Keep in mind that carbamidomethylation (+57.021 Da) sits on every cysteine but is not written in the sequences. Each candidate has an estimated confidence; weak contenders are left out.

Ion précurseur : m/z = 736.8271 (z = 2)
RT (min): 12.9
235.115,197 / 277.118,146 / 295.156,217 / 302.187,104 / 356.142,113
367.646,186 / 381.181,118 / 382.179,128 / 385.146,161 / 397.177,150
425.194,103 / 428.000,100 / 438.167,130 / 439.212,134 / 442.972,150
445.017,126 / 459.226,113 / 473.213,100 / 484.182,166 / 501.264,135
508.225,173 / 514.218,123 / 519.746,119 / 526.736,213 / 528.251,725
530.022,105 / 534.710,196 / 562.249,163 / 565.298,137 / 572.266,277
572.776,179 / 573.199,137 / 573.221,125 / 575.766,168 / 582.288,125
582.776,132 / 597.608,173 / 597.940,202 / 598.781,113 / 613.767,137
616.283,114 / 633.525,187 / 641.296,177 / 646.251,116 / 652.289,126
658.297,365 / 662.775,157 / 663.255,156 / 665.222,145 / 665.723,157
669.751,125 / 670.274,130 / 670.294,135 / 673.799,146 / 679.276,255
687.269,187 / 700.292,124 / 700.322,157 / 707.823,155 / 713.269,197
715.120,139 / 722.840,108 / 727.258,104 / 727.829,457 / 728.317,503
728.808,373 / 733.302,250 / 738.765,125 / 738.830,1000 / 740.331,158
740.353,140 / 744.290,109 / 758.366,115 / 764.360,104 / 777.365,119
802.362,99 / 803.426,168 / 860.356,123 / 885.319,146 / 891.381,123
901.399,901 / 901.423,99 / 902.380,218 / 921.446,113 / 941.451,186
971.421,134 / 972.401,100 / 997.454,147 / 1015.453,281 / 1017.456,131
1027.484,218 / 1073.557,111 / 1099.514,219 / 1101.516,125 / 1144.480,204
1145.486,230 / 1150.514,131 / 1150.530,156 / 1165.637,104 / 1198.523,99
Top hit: SAAVENPAAQEDDR, fairly confident, 90%
Modified residues: none
Elemental formula: C58H93N19O26
Mass error: -9.7 ppm
Bonds covered: 4 of 13
Annotation:
y9++	508.225
b6	572.266
y11-NH3++	613.767
b7-NH3	652.289
p-H2O++	727.829
p-NH3++	728.317
y6	733.302
b8	740.353
y8	901.399
b10-H2O	921.446
y9	1015.453
y10	1144.480
y10 isotope	1145.486

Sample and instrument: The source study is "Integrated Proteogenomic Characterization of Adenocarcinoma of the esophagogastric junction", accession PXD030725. Source organism: Homo sapiens. The sample: material: esophagogastric junction tissue. Peptides were generated by digestion with trypsin. Source instrument: autoflex.